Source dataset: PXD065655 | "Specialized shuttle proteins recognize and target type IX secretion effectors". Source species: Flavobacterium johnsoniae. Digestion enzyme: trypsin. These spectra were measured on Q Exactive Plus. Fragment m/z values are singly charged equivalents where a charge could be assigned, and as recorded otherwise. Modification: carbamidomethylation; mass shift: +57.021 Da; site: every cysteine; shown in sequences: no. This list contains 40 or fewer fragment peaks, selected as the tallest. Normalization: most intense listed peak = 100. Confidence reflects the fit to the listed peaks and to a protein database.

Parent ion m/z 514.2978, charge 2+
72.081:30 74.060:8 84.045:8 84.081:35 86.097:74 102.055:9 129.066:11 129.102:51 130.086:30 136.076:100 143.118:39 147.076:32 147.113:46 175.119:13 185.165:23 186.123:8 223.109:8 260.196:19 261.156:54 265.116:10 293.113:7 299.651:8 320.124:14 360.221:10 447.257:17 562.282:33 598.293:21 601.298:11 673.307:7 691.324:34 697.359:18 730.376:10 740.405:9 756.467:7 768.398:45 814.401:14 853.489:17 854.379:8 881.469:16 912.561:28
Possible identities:
* DRPTQVALK, 50%
* DRPTQVAIK, 50%
The I/L forms fit the peaks equally well.
Measured neutral mass: 1026.581 Da
Peak identities (best match):
72.081 → Imm-V
74.060 → Imm-T
84.045 → Imm-Q-17
84.081 → Imm-K-17
86.097 → Imm-L/I
129.102 → y1-18
130.086 → y1-17
147.113 → y1
260.196 → y2
299.651 → b5^2
598.293 → b5
697.359 → b6
740.405 → a7
756.467 → y7
768.398 → b7
912.561 → y8